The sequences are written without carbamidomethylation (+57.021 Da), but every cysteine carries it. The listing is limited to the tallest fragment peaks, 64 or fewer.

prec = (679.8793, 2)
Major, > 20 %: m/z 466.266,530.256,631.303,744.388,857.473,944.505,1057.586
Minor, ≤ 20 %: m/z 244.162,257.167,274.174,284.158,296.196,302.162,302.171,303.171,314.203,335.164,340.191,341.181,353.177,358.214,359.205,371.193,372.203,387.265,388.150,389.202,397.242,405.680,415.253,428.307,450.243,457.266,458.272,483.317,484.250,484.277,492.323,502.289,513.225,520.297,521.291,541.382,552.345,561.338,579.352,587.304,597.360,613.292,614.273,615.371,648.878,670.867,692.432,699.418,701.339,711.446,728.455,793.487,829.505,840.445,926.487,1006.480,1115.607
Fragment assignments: [(944.51, "y9"), (631.30, "y6"), (857.47, "y8"), (1057.59, "y10"), (744.39, "y7"), (530.26, "y5"), (484.28, "b5-H2O"), (415.25, "b4"), (597.36, "b6-H2O"), (284.16, "b3-H2O"), (397.24, "b4-H2O"), (302.17, "b3"), (614.27, "y6-NH3"), (244.16, "y2"), (613.29, "y6-H2O"), (840.45, "y8-NH3"), (274.17, "a3"), (502.29, "b5"), (670.87, "p-H2O++"), (829.51, "b8"), (513.23, "y5-NH3"), (728.46, "b7"), (615.37, "b6"), (926.49, "y9-H2O"), (341.18, "y3-NH3"), (520.30, "y10-H2O++")]
Suggested sequence: STILSLITGDNPK - almost certain
Matched intensity: 75%; Observed mass: 1357.744 Da

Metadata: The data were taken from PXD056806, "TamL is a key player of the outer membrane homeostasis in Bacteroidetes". This sample is of Flavobacterium johnsoniae origin. Recorded for this sample: medium: CYE medium. The digesting enzyme was trypsin. Mass spectrometer used: timsTOF Pro.